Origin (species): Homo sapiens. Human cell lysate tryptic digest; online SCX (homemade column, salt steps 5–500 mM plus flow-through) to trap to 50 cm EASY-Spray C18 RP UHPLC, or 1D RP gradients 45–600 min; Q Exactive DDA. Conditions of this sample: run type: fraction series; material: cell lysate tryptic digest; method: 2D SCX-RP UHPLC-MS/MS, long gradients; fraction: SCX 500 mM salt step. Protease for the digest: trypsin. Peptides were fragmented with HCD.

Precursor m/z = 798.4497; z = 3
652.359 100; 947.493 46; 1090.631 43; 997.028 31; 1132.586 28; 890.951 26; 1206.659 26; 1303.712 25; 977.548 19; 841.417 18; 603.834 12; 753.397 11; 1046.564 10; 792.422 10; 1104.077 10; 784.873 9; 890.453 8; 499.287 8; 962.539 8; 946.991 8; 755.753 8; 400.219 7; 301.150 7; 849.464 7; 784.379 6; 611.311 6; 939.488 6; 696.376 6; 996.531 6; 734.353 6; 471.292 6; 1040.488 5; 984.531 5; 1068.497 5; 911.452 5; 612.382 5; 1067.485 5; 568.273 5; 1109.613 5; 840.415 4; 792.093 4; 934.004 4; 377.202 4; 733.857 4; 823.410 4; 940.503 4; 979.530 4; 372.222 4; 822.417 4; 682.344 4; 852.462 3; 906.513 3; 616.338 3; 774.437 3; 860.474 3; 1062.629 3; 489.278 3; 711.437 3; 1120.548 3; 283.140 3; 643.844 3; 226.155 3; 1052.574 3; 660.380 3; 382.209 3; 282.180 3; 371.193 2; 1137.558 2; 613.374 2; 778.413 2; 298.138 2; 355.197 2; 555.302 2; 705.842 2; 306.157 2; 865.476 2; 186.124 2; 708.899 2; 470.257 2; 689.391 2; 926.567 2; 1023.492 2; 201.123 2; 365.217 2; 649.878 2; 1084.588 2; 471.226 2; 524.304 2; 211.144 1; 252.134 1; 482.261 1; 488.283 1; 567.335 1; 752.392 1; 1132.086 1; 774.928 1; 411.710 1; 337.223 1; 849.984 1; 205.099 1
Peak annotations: 488.28 y4, 616.34 y5 +Q, 753.40 y6 +H, 377.20 y6++, 852.46 y7 +V, 939.49 y8 +S, 470.26 y8++, 1052.57 y9 +L, 1109.61 y10 +G, 555.30 y10++, 1206.66 y11 +P, 603.83 y11++, 1303.71 y12 +P, 652.36 y12++, 708.90 y13++ +L, 1084.59 y20++, 755.75 y21+++ +P, 226.16 b2 +KP, 567.34 b5 +PML, 696.38 b6 +Q[+0.9840], 906.51 b8 +PL, 977.55 b9 +A, 489.28 b9++, 1090.63 b10 +L, 400.22 y3-NH3, 643.84 y12-NH3++, 201.12 internal LS, 211.14 internal PL, 252.13 internal PPG, 282.18 internal PLA, 355.20 internal PGLS, 365.22 internal LPPG, 471.23 internal PMLQ[+0.9840]
Ranked matches: {"KPPMLQ[+0.9840]PLALPPGLSVHQALER": "99%"}
Modified residues: deamidation on Q6
Intensity explained: 44%
Backbone bonds with an ion: 15 of 21
Source protein: Phosphoribosylformylglycinamidine synthase (PFAS, O15067)
Organism: Homo sapiens